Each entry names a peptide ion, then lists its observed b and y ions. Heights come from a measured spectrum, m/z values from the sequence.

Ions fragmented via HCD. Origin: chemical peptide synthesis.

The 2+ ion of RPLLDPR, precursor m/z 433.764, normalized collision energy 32
[175.119] 14 [y1]
[254.161] 4 [b2]
[272.172] 100 [y2]
[480.329] 2 [b4]
[595.356] 73 [b5]

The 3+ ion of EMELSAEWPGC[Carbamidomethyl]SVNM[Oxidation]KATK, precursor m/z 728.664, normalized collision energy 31
[147.113] 12 [y1]
[248.160] 8 [y2]
[261.090] 22 [b2]
[319.198] 8 [y3]
[390.133] 15 [b3]
[447.293] 2 [y4]
[527.755] 4 [y9++]
[556.265] 7 [y10++]
[594.328] 3 [y5]
[604.792] 100 [y11++]
[697.831] 40 [y12++]
[708.371] 10 [y6]
[762.353] 4 [y13++]
[797.871] 11 [y14++]
[807.439] 3 [y7]
[841.387] 23 [y15++]
[894.471] 9 [y8]
[897.929] 7 [y16++]
[962.451] 5 [y17++]
[1054.502] 4 [y9]
[1111.523] 11 [y10]
[1208.576] 65 [y11]
[1394.656] 6 [y12]

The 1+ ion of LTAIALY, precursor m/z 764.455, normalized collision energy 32
[182.081] 19 [y1]
[215.139] 28 [b2]
[286.176] 100 [b3]
[295.165] 35 [y2]
[399.260] 63 [b4]
[470.297] 100 [b5]

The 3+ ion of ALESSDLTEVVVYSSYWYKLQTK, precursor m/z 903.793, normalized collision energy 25
[185.128] 75 [b2]
[248.160] 4 [y2]
[314.171] 23 [b3]
[376.219] 3 [y3]
[401.203] 8 [b4]
[488.235] 3 [b5]
[489.303] 4 [y4]
[603.262] 5 [b6]
[617.398] 3 [y5]
[652.338] 3 [y10++]
[716.346] 4 [b7]
[733.869] 7 [y11++]
[780.461] 3 [y6]
[783.404] 8 [y12++]
[817.394] 3 [b8]
[832.938] 13 [y13++]
[882.472] 12 [y14++]
[946.993] 25 [y15++]
[966.541] 3 [y7]
[997.517] 52 [y16++]
[1054.059] 21 [y17++]
[1111.573] 33 [y18++]
[1129.604] 4 [y8]
[1155.089] 49 [y19++]
[1198.605] 99 [y20++]
[1216.636] 4 [y9]
[1263.126] 100 [y21++]
[1303.668] 8 [y10]
[1466.731] 11 [y11]
[1565.800] 7 [y12]
[1664.868] 4 [y13]

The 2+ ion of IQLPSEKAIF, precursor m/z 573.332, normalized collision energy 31
[166.086] 11 [y1]
[242.150] 100 [b2]
[355.234] 14 [b3]
[396.219] 9 [y7++]
[452.761] 4 [y8++]
[791.430] 45 [y7]
[867.493] 10 [b8]
[904.514] 20 [y8]
[980.578] 3 [b9]

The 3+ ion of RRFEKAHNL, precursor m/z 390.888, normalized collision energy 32
[132.102] 15 [y1]
[157.108] 12 [b2++]
[246.145] 12 [y2]
[295.164] 20 [b4++]
[313.210] 5 [b2]
[359.211] 20 [b5++]
[394.730] 10 [b6++]
[454.241] 18 [y4]
[463.259] 100 [b7++]
[520.281] 16 [b8++]
[589.320] 10 [b4]
[788.453] 19 [b6]